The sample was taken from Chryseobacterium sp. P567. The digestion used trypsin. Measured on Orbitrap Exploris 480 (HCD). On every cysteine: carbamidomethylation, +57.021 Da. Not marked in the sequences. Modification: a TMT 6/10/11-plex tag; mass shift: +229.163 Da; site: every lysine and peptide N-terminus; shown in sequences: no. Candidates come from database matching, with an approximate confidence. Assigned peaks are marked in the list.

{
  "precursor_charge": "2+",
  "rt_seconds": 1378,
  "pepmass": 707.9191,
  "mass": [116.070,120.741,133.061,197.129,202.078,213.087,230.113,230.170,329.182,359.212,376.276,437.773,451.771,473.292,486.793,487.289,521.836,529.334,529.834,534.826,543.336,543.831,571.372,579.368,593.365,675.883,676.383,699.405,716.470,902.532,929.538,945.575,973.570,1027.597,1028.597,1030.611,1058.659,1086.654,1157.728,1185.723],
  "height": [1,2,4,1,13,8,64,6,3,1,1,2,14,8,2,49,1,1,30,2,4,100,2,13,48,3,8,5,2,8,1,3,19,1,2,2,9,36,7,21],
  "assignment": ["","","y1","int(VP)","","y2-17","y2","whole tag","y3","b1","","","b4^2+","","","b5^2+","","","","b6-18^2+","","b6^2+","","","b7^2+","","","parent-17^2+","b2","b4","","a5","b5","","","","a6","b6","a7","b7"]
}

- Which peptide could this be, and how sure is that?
  EKGEALVPN
ID confidence: secure

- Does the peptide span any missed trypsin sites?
  The sequence shows 1: after K2.

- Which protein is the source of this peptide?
  CocE/NonD family hydrolase (EG352_10115, A0AAD1DVP3, Chryseobacterium indologenes), residues 539 to 547 (other genes whose proteins hold it: 2).

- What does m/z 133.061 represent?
  Assignment for m/z 133.061: y1, i.e. the last residue (N), charge 1+.